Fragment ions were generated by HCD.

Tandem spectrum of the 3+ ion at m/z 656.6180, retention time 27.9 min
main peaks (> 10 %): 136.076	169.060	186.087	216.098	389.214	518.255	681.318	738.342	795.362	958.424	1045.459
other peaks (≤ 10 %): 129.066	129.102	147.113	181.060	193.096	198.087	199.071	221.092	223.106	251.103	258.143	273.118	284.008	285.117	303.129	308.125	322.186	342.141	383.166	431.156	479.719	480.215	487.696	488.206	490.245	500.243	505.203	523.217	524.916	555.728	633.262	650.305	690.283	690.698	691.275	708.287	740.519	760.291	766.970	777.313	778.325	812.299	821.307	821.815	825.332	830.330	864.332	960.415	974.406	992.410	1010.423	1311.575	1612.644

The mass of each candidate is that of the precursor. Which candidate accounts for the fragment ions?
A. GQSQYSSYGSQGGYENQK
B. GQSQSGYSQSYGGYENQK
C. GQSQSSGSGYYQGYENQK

Choice B (GQSQSGYSQSYGGYENQK). b and y ions that find a matching peak: 8 for A, 14 for B and 8 for C.

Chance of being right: 0.99
Ions assigned: 795.36 is y7+, 136.08 is imm(Y), 1045.46 is y9+, 958.42 is y8+, 186.09 is b2+, 738.34 is y6+, 518.26 is y4+, 216.10 is internal-QS, 389.21 is y3+, 169.06 is b2-NH3+, 681.32 is y5+, 223.11 is internal-YS-CO, 193.10 is internal-GY-CO, 273.12 is b3+, 690.28 is b7-H2O+, 500.24 is y4-H2O+, 708.29 is b7+, 285.12 is internal-SQS-H2O, 992.41 is b10-H2O+, 1010.42 is b10+, 198.09 is internal-QS-H2O, 221.09 is internal-GY, 129.10 is y1-H2O+, 308.13 is internal-SGY, 303.13 is internal-SQS, 147.11 is y1+, 488.21 is b5+, 383.17 is b4-H2O+, 258.14 is y2-NH3+, 691.28 is b7-NH3+, 479.72 is y8++, 251.10 is internal-YS, 777.31 is b8-H2O+